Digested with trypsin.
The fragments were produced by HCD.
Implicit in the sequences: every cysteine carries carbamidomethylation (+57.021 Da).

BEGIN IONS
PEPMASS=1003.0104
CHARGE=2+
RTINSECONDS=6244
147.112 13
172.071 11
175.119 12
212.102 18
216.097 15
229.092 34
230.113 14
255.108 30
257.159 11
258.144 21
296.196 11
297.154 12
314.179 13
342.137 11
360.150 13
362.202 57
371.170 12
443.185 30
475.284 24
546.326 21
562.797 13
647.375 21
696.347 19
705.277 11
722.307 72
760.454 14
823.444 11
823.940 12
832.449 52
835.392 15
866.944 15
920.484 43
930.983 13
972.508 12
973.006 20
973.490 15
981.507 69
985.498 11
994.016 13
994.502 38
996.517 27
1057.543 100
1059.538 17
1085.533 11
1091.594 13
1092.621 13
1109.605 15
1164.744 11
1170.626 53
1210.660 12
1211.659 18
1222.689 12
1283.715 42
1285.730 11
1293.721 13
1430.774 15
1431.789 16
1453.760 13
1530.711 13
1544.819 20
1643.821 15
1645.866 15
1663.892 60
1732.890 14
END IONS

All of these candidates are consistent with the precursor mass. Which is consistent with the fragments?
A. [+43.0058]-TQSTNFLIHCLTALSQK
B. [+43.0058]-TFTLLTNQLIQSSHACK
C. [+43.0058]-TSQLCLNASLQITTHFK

A ([+43.0058]-TQSTNFLIHCLTALSQK). Count the b and y ions that match: 21 for A, 2 for B and 5 for C.

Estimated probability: 0.99
Marked peaks:
ion	m/z
y1	147.112
internal-QS	216.097
b2-H2O	255.108
y2-H2O	257.159
y2-NH3	258.144
b3-H2O	342.137
b3	360.150
y3	362.202
b4-H2O	443.185
y4	475.284
y5	546.326
y6	647.375
b6-NH3	705.277
b6	722.307
y7	760.454
y14^2+	823.444
y14^2+ M+1	823.940
b7	835.392
y8	920.484
y16^2+	930.983
p-NH3^2+	994.502
y9	1057.543
b9	1085.533
y10	1170.626
y11	1283.715
y12	1430.774
y12 M+1	1431.789
y13	1544.819
b14	1643.821
y14	1645.866
y15	1732.890